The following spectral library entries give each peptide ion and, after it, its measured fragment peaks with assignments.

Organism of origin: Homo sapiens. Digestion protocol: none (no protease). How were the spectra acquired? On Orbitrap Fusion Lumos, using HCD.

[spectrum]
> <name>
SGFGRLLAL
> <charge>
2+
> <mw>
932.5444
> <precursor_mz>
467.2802
m/z	Intensität	Zuordnung
110.071	8
120.081	87	imm. F
123.117	11
127.087	6
129.102	24
132.102	49	y1
133.086	5
134.167	5
136.076	58
137.249	6
141.102	6
142.932	7
145.060	8	b2
147.045	9
153.066	6
153.999	7
155.118	6
156.089	5
157.127	10
157.133	87
165.054	8
166.086	8
166.159	7
169.179	5
178.216	23
179.832	6
182.081	7
184.170	10
185.128	49	y2-H2O
185.165	19
187.071	12
199.180	7
200.139	11
201.123	42
202.107	9
203.139	21	y2
213.160	12
221.128	19
227.175	7
228.134	12
229.118	33
231.697	7
235.108	8
235.144	23
252.134	8
256.128	8
270.145	17
284.143	7
300.155	100
310.052	13
311.855	7
316.150	16
326.150	8
327.180	51
335.661	11
342.200	8
352.150	9
352.216	17
362.254	7
367.161	9
368.219	11
369.178	17
369.237	13
385.243	27
385.270	19
387.187	20
391.152	21
405.150	17
407.179	17
413.240	19
413.662	12
421.211	16
423.135	17
449.828	19
477.183	8
482.263	12
494.209	18
500.272	14
505.252	8	b5
550.322	9
551.281	14
557.217	17
569.293	9
582.209	7
587.367	11
609.200	8
618.335	19	b6
642.429	38	y6
657.198	15
658.403	9
672.247	40
682.234	8
703.424	21	a7
722.283	13
731.420	34	b7
774.463	19	a8
789.495	23	y7
802.454	28	b8
835.370	13
846.521	18	y8
Assignment confidence: 0.99